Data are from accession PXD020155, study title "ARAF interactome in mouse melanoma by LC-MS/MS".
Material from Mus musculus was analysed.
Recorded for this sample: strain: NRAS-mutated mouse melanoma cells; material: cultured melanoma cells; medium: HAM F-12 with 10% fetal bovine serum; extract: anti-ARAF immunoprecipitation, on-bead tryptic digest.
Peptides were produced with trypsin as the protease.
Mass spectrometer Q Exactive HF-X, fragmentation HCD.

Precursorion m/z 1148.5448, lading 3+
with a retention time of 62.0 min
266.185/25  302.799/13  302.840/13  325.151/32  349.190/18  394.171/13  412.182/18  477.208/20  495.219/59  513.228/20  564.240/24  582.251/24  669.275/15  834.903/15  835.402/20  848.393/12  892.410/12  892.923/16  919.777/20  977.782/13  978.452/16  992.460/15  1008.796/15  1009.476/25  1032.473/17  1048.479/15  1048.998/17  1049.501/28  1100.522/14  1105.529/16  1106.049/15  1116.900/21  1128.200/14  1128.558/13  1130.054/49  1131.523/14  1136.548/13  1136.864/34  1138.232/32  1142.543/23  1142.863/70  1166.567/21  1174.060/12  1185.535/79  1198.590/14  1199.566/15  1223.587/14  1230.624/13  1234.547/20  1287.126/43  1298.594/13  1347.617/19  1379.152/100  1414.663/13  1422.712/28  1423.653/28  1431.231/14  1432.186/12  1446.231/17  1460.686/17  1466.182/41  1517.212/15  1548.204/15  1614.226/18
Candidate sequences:
1) [-17.0265]-QVNSTSSPSPEHLLAEDRVLDHAEENNAAMAK: very likely, 90%
Modifications: cyclisation to pyroglutamate on the N-terminus
Mass error: +1.9 ppm
Cleavages seen: 15 of 31
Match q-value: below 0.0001
Species: Mus musculus
Measured neutral mass: 3442.613 Da
Residues the ladder does not order: Q1-N3, P8-S9, P10-E11, A15-E16, R18-D21, A23-E24, E25-A29, M30-K32
Ion assignments:
266.185/25 [none]  302.799/13 [none]  302.840/13 [none]  325.151/32 [b3]  349.190/18 [y3]  394.171/13 [b4-H2O]  412.182/18 [b4]  477.208/20 [none]  495.219/59 [b5-H2O]  513.228/20 [b5]  564.240/24 [none]  582.251/24 [b6-H2O]  669.275/15 [b7-H2O]  834.903/15 [y15^2]  835.402/20 [y15^2 13C]  848.393/12 [y8]  892.410/12 [y16^2]  892.923/16 [none]  919.777/20 [none]  977.782/13 [none]  978.452/16 [none]  992.460/15 [y18^2]  1008.796/15 [none]  1009.476/25 [none]  1032.473/17 [none]  1048.479/15 [y10]  1048.998/17 [y19^2]  1049.501/28 [y19^2 13C]  1100.522/14 [none]  1105.529/16 [y20^2]  1106.049/15 [none]  1116.900/21 [none]  1128.200/14 [none]  1128.558/13 [none]  1130.054/49 [b21^2]  1131.523/14 [none]  1136.548/13 [none]  1136.864/34 [none]  1138.232/32 [none]  1142.543/23 [prec-H2O^3]  1142.863/70 [prec-NH3^3]  1166.567/21 [none]  1174.060/12 [y21^2]  1185.535/79 [y11]  1198.590/14 [b22^2]  1199.566/15 [none]  1223.587/14 [none]  1230.624/13 [none]  1234.547/20 [b12]  1287.126/43 [y23^2]  1298.594/13 [b24^2]  1347.617/19 [b13]  1379.152/100 [y25^2]  1414.663/13 [none]  1422.712/28 [none]  1423.653/28 [none]  1431.231/14 [none]  1432.186/12 [none]  1446.231/17 [none]  1460.686/17 [b14]  1466.182/41 [y27^2]  1517.212/15 [none]  1548.204/15 [b29^2]  1614.226/18 [none]